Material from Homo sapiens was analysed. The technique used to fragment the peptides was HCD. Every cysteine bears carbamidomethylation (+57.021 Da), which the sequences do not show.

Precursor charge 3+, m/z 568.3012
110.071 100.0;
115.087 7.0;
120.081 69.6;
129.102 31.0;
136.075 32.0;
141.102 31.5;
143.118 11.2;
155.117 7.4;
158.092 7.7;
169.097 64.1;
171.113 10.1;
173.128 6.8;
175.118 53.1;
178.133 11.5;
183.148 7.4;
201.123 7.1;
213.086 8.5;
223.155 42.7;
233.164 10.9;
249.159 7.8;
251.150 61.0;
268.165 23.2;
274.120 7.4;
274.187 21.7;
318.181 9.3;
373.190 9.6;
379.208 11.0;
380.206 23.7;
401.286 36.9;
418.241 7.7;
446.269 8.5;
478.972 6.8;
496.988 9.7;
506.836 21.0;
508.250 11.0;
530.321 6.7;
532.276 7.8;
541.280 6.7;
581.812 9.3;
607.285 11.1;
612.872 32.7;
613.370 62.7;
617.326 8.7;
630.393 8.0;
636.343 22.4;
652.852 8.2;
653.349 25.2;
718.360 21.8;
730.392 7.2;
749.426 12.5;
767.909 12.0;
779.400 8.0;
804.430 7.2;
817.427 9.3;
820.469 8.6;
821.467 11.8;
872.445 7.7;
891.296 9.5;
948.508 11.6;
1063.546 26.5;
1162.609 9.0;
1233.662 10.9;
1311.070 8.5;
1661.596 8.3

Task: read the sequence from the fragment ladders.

The precursor sits at m/z 568.3012 with charge 3+, so the neutral mass is 1701.882 Da.

Reading the y ions from the C-terminus, with water plus a proton (19.018) as the start:
y1 175.118: +156.100 = R
y3 379.208: +204.090 = a gap that could be F + G
y4 508.250: +129.042 = E
y5 636.343: +128.093 = K
y6 749.426: +113.083 = L/I
y7 820.469: +71.043 = A
y8 948.508: +128.039 = Q
y9 1063.546: +115.038 = D
y10 1162.609: +99.063 = V
y11 1233.662: +71.053 = A
Spacing between the final y ion and MH+: 469.23 = an unread stretch

b ions read from the N-terminal end; the starting point is a proton (1.007):
b2 169.097: +168.090 = a gap that could be A + P
b3 268.165: +99.068 = V
b ion 541.280: +273.115 = a gap that could be C(+57.02) + L/I, or S + W

From b 268.165, y 1233.662 and the neutral mass: 202.07 = a gap that could be A + M, or D + S

So far the sequence reads {168.090}V{202.07}AVDQALKE{204.090}R, with masses in place of the unread parts. Leu and Ile weigh the same, so both are written L.

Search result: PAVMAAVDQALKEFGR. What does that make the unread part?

PA weighs 168.090, for the gap of 168.090.
MA weighs 202.078, for the gap of 202.07.
FG weighs 204.090, for the gap of 204.090.
Total: 1701.887 Da calculated, 1701.882 Da from the precursor.

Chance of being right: 99%
Peak assignments: 120.081 -> F immonium; 141.102 -> a2; 158.092 -> y1-17; 169.097 -> b2; 175.118 -> y1; 268.165 -> b3; 274.120 -> int MAA; 373.190 -> int AVMA; 379.208 -> y3; 508.250 -> y4; 532.276 -> y9^2; 541.280 -> b6; 581.812 -> y10^2; 617.326 -> y11^2; 636.343 -> y5; 652.852 -> y12^2; 718.360 -> y13^2; 749.426 -> y6; 767.909 -> y14^2; 820.469 -> y7; 948.508 -> y8; 1063.546 -> y9; 1162.609 -> y10; 1233.662 -> y11